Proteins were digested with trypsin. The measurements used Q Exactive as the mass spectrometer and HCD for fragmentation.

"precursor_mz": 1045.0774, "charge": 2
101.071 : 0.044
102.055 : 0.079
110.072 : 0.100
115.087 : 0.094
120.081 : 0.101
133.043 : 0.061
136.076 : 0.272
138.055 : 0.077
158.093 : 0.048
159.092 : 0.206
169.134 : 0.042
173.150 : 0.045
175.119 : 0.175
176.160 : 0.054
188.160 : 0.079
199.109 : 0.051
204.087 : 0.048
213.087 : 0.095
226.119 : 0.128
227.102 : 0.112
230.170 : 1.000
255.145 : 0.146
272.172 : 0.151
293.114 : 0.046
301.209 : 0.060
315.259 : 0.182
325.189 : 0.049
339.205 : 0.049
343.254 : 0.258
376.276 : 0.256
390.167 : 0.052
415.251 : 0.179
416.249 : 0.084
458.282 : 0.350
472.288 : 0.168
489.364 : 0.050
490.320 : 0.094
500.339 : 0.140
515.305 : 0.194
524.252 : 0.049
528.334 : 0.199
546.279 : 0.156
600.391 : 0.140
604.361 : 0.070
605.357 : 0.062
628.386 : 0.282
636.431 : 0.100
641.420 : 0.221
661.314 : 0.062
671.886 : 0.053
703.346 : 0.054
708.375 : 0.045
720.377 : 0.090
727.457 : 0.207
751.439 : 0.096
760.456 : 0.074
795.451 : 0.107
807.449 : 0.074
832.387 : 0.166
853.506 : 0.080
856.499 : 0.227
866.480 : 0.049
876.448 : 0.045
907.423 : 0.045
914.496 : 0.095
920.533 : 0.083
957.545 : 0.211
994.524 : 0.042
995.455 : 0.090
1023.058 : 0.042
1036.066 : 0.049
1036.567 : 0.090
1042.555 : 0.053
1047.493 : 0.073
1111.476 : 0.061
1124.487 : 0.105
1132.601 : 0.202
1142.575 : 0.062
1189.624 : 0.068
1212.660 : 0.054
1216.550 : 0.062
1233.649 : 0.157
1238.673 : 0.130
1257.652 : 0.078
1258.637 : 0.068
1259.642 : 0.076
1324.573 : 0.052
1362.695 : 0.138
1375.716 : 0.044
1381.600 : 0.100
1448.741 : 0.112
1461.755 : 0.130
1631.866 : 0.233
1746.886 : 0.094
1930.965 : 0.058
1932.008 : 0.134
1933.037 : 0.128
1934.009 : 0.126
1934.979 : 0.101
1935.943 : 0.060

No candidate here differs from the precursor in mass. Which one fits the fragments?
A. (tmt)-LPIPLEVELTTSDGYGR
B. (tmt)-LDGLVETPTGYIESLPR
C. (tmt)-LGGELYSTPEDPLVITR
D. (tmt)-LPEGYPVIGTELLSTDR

(B)
The number of matched b and y ions is 3 for A, 17 for B, 3 for C and 3 for D.

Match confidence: confident
What each peak is:
  102.055 immonium E
  136.076 immonium Y
  158.093 y(1)-NH3
  175.119 y(1)
  230.170 cleaved tag
  255.145 y(2)-NH3
  272.172 y(2)
  315.259 a(1)
  343.254 b(1)
  458.282 b(2)
  472.288 y(4)
  515.305 b(3)
  600.391 a(4)
  628.386 b(4)
  727.457 b(5)
  856.499 b(6)
  957.545 b(7)
  1036.066 prec-H2O²⁺
  1036.567 prec-NH3²⁺
  1132.601 y(10)
  1212.660 b(10)
  1233.649 y(11)
  1362.695 y(12)
  1461.755 y(13)
  1631.866 y(15)
  1746.886 y(16)